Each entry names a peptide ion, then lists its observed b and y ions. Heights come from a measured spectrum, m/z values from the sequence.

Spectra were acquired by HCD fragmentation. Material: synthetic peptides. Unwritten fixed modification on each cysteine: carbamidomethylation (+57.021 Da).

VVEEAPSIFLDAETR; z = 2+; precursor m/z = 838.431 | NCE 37
175.119[8] <y1>
199.144[36] <b2>
276.167[25] <y2>
328.187[16] <b3>
405.209[3] <y3>
457.229[8] <b4>
476.246[50] <y4>
528.266[2] <b5>
574.801[3] <y10(2+)>
591.273[12] <y5>
704.357[12] <y6>
851.426[28] <y7>
964.510[7] <y8>
1051.542[13] <y9>
1148.595[100] <y10>
1219.632[17] <y11>
1348.674[8] <y12>
1477.717[8] <y13>

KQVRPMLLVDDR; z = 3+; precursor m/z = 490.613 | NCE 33
175.119[31] <y1>
252.624[1] <y4(2+)>
257.161[2] <b2>
290.146[76] <y2>
370.715[4] <b6(2+)>
405.173[12] <y3>
427.257[7] <b7(2+)>
479.755[2] <y8(2+)>
483.799[8] <b8(2+)>
504.241[19] <y4>
512.330[2] <b4>
557.805[5] <y9(2+)>
590.847[6] <b10(2+)>
607.340[42] <y10(2+)>
617.325[16] <y5>
671.369[100] <y11(2+)>
730.409[5] <y6>
740.424[3] <b6>
853.508[6] <b7>
958.503[7] <y8>
966.592[3] <b8>

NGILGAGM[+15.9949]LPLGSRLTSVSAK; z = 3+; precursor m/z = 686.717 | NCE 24
147.113[1] <y1>
172.072[13] <b2>
285.156[49] <b3>
398.240[9] <b4>
526.298[2] <b6>
592.330[12] <y6>
608.356[4] <y12(2+)>
664.898[3] <y13(2+)>
738.416[3] <y14(2+)>
766.927[20] <y15(2+)>
802.445[13] <y16(2+)>
830.956[84] <y17(2+)>
887.498[100] <y18(2+)>
944.040[1] <y19(2+)>

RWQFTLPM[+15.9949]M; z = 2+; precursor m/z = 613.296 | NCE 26
150.058[3] <y1>
297.094[3] <y2>
394.146[76] <y3>
416.727[3] <b6(2+)>
465.253[2] <b7(2+)>
507.231[5] <y4>
538.771[2] <b8(2+)>
618.315[2] <b4>
719.362[8] <b5>
832.446[100] <b6>
1076.535[6] <b8>

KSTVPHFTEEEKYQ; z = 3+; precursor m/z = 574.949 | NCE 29
147.076[60] <y1>
216.134[6] <b2>
310.140[43] <y2>
325.685[60] <b6(2+)>
399.219[26] <b7(2+)>
416.250[15] <b4>
438.235[15] <y3>
449.743[9] <b8(2+)>
513.303[13] <b5>
514.264[9] <b9(2+)>
567.277[19] <y4>
578.785[9] <b10(2+)>
605.772[9] <y9(2+)>
643.307[23] <b11(2+)>
650.362[36] <b6>
654.299[100] <y10(2+)>
696.320[19] <y5>
703.833[9] <y11(2+)>
707.354[13] <b12(2+)>
754.357[19] <y12(2+)>
788.886[32] <b13(2+)>
797.873[72] <y13(2+)>
825.362[23] <y6>
926.410[45] <y7>
1073.479[23] <y8>
1156.563[4] <b10>
1285.606[9] <b11>
1307.590[6] <y10>

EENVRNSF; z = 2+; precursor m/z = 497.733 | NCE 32
166.086[37] <y1>
253.118[14] <y2>
259.092[12] <b2>
367.161[1] <y3>
368.690[1] <y6(2+)>
373.135[5] <b3>
523.262[77] <y4>
622.331[32] <y5>
628.305[4] <b5>
736.374[100] <y6>
742.348[6] <b6>
829.380[8] <b7>
865.416[12] <y7>

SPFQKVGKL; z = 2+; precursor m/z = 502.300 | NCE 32
132.102[96] <y1>
185.092[59] <b2>
260.197[17] <y2>
317.218[17] <y3>
332.160[15] <b3>
410.258[21] <y7(2+)>
416.287[25] <y4>
436.753[18] <b8(2+)>
458.784[100] <y8(2+)>
460.219[13] <b4>
544.382[43] <y5>
672.440[49] <y6>
687.382[18] <b6>
744.404[10] <b7>
819.509[82] <y7>

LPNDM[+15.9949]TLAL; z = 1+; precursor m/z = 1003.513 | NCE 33
203.139[5] <y2>
211.144[24] <b2>
316.223[4] <y3>
325.187[24] <b3>
440.214[81] <b4>
587.249[51] <b5>
688.297[100] <b6>
801.381[26] <b7>
872.418[26] <b8>
890.429[20] <y8>

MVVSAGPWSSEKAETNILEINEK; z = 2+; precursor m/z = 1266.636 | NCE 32
147.113[28] <y1>
231.116[70] <b2>
276.155[20] <y2>
330.185[23] <b3>
390.198[100] <y3>
417.217[11] <b4>
503.282[81] <y4>
545.275[13] <b6>
632.325[48] <y5>
745.409[49] <y6>
828.407[13] <b8>
837.893[11] <b16(2+)>
852.936[7] <y15(2+)>
858.493[9] <y7>
894.435[9] <b17(2+)>
915.439[11] <b9>
994.502[39] <y17(2+)>
1023.013[44] <y18(2+)>
1058.531[23] <y19(2+)>
1073.584[22] <y9>
1102.047[25] <y20(2+)>
1131.514[7] <b11>
1202.626[22] <y10>
1273.663[30] <y11>
1330.646[12] <b13>
1401.758[16] <y12>
1459.689[20] <b14>
1617.833[16] <y14>
1704.865[13] <y15>
1987.997[9] <y17>

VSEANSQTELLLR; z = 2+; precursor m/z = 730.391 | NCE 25
175.119[31] <y1>
187.108[26] <b2>
288.203[40] <y2>
316.150[25] <b3>
387.187[30] <b4>
401.287[39] <y3>
480.280[2] <y8(2+)>
501.230[17] <b5>
514.371[30] <y4>
537.301[7] <y9(2+)>
572.820[12] <y10(2+)>
588.262[7] <b6>
637.341[24] <y11(2+)>
643.414[31] <y5>
680.857[28] <y12(2+)>
716.321[7] <b7>
744.461[83] <y6>
817.369[4] <b8>
872.520[56] <y7>
946.411[4] <b9>
959.552[90] <y8>
1059.495[6] <b10>
1073.595[100] <y9>
1144.632[62] <y10>
1172.579[5] <b11>
1273.675[22] <y11>
1285.663[3] <b12>
1360.707[10] <y12>

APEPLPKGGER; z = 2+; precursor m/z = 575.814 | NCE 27
169.097[22] <b2>
175.119[11] <y1>
298.140[36] <b3>
304.162[2] <y2>
322.180[10] <y6(2+)>
378.722[2] <y7(2+)>
395.193[7] <b4>
418.204[5] <y4>
427.248[100] <y8(2+)>
491.769[18] <y9(2+)>
508.277[14] <b5>
540.296[68] <y10(2+)>
546.299[3] <y5>
643.352[57] <y6>
756.436[6] <y7>
853.489[90] <y8>
976.510[5] <b10>
982.532[27] <y9>
1079.584[1] <y10>

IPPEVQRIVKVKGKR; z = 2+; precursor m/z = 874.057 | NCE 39
175.119[100] <y1>
211.144[17] <b2>
360.235[13] <y3>
488.330[9] <y4>
542.377[5] <y9(2+)>
587.399[8] <y5>
655.941[26] <y11(2+)>
715.494[18] <y6>
768.988[10] <y13(2+)>
814.562[22] <y7>
817.515[64] <y14(2+)>
820.468[12] <b7>
927.646[25] <y8>
1572.995[15] <b14>